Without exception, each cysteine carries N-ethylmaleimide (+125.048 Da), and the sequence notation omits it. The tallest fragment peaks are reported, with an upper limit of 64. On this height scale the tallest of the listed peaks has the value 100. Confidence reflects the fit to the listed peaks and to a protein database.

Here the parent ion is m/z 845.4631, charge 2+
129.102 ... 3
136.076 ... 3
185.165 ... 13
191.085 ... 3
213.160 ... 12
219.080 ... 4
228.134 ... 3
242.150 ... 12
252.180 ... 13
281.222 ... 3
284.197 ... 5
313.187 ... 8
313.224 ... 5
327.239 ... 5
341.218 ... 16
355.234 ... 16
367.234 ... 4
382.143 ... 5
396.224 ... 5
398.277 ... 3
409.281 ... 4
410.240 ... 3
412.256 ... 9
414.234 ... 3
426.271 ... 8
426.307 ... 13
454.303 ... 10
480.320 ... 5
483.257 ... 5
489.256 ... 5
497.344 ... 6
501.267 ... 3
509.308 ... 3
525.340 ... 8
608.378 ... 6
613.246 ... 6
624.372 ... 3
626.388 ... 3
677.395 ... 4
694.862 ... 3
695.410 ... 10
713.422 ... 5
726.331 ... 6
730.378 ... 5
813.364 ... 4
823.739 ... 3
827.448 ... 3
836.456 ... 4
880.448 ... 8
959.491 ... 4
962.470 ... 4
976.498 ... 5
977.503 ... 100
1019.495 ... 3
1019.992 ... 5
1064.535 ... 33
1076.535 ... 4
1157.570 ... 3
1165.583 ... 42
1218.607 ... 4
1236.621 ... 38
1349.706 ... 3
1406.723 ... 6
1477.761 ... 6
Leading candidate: LVAGLATSPPSSEDLPK[Label:13C(6)15N(2)] - 0.99
Modified residues: a heavy SILAC label on K17 | Chemical formula: C68[13C]6H124N16[15N]2O26 | Calculated monoisotopic mass: 1688.9076 Da | Precursor error: +2.4 ppm | Bonds covered: 9 of 16 | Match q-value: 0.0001 | Measured neutral mass: 1688.912 Da | Residues whose order the peaks leave open: L1-V2, P10-L15, P16-K17
What each peak is:
129.102 ... 3 = ?
136.076 ... 3 = ?
185.165 ... 13 = a2
191.085 ... 3 = ?
213.160 ... 12 = b2
219.080 ... 4 = ?
228.134 ... 3 = internal VAG
242.150 ... 12 = internal AGL
252.180 ... 13 = y2
281.222 ... 3 = ?
284.197 ... 5 = b3
313.187 ... 8 = internal AGLA
313.224 ... 5 = a4
327.239 ... 5 = ?
341.218 ... 16 = b4
355.234 ... 16 = ?
367.234 ... 4 = ?
382.143 ... 5 = ?
396.224 ... 5 = ?
398.277 ... 3 = ?
409.281 ... 4 = ?
410.240 ... 3 = ?
412.256 ... 9 = ?
414.234 ... 3 = ?
426.271 ... 8 = ?
426.307 ... 13 = a5
454.303 ... 10 = b5
480.320 ... 5 = ?
483.257 ... 5 = ?
489.256 ... 5 = y9++
497.344 ... 6 = a6
501.267 ... 3 = ?
509.308 ... 3 = ?
525.340 ... 8 = b6
608.378 ... 6 = b7-H2O
613.246 ... 6 = internal PPSSED
624.372 ... 3 = ?
626.388 ... 3 = b7
677.395 ... 4 = ?
694.862 ... 3 = y14-H2O++
695.410 ... 10 = b8-H2O
713.422 ... 5 = b8
726.331 ... 6 = ?
730.378 ... 5 = y15-H2O++
813.364 ... 4 = ?
823.739 ... 3 = ?
827.448 ... 3 = ?
836.456 ... 4 = precursor-H2O++
880.448 ... 8 = y8
959.491 ... 4 = y9-H2O
962.470 ... 4 = ?
976.498 ... 5 = ?
977.503 ... 100 = y9
1019.495 ... 3 = ?
1019.992 ... 5 = ?
1064.535 ... 33 = y10
1076.535 ... 4 = ?
1157.570 ... 3 = ?
1165.583 ... 42 = y11
1218.607 ... 4 = y12-H2O
1236.621 ... 38 = y12
1349.706 ... 3 = y13
1406.723 ... 6 = y14
1477.761 ... 6 = y15

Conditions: Source organism: Drosophila melanogaster. Digestion: trypsin. These are HCD spectra acquired on Q Exactive Plus.